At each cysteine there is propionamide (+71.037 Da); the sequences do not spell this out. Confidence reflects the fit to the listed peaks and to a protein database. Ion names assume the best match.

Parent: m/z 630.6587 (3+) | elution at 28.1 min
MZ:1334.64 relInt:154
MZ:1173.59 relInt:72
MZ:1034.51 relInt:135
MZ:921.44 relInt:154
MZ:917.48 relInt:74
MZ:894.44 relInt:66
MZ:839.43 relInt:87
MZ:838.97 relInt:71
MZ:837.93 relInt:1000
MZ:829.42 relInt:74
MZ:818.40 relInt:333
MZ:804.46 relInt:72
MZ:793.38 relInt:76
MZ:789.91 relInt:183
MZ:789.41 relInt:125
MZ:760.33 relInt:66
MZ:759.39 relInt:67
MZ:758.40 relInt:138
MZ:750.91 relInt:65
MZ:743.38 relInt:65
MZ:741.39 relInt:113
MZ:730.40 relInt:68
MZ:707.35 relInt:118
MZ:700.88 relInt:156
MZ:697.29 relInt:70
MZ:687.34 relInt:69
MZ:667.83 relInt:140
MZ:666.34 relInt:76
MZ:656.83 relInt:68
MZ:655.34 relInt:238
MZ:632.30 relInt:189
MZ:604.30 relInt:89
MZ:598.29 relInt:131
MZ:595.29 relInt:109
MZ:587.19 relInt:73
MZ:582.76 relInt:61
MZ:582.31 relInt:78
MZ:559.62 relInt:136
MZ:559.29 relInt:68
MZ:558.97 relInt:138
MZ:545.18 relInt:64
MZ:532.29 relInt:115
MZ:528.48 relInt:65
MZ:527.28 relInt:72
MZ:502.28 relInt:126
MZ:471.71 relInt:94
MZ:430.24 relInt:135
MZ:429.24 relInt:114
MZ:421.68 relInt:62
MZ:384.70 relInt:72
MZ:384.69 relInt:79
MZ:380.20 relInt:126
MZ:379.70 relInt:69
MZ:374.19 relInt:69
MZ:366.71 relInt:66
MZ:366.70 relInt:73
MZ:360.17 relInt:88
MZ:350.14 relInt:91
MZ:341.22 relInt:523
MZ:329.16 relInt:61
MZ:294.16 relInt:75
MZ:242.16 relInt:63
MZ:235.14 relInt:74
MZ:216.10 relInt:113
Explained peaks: 341.22 -> y3+; 235.14 -> y4++; 655.34 -> y6+; 818.40 -> y7+; 1173.59 -> y11+; 789.41 -> y15++; 837.93 -> y16++; 216.10 -> b2+; 829.42 -> y16-NH3++; 502.28 -> internal PPVAH; 789.91 -> y15++ isotope
Call: SQPPVAHAGQVYGEQPPK
Probability: 90%
Mods: none
Theoretical neutral mass: 1888.9432 Da
Precursor error: +5.9 ppm
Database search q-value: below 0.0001
Protein match: Caskin-1 (CASKIN1, Q8WXD9)
Taxon: Homo sapiens
Precursor neutral mass: 1888.954 Da

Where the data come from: The sample analysed here came from Homo sapiens. Conditions of this sample: material: cerebral cortex; clinical group: Alzheimer disease; extract: sarkosyl-insoluble fraction. Proteins were cut into peptides with trypsin. Mass spectrometer used: timsTOF Pro.